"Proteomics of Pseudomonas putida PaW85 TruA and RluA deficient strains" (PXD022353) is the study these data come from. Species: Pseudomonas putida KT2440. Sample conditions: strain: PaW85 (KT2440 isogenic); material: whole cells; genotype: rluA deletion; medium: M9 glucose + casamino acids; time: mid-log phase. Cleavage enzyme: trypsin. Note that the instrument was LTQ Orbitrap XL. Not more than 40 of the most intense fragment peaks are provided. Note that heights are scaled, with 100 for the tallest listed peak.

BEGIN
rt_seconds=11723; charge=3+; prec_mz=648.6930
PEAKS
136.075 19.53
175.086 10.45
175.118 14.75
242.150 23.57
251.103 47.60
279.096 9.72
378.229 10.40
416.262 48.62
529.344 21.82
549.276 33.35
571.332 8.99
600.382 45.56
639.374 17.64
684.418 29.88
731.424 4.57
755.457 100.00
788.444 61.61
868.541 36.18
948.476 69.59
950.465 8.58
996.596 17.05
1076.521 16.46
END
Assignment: VRPAFLALQC(cam)GMAIGLAR
Chance of being right: 99%
Theoretical neutral mass: 1943.0597 Da
Precursor error: -1.3 ppm
Explained intensity: 78%
Bonds covered: 11 of 17
Organism: Pseudomonas putida
Observed mass: 1943.057 Da
What each peak is:
* 175.118 = y1 +R
* 416.262 = y4 +GLA
* 529.344 = y5 +I
* 600.382 = y6 +A
* 731.424 = y7 +M
* 788.444 = y8 +G
* 948.476 = y9 +C(cam)
* 1076.521 = y10 +Q
* 571.332 = b5
* 684.418 = b6 +L
* 755.457 = b7 +A
* 378.229 = b7++
* 868.541 = b8 +L
* 996.596 = b9 +Q
* 242.150 = int(LQ)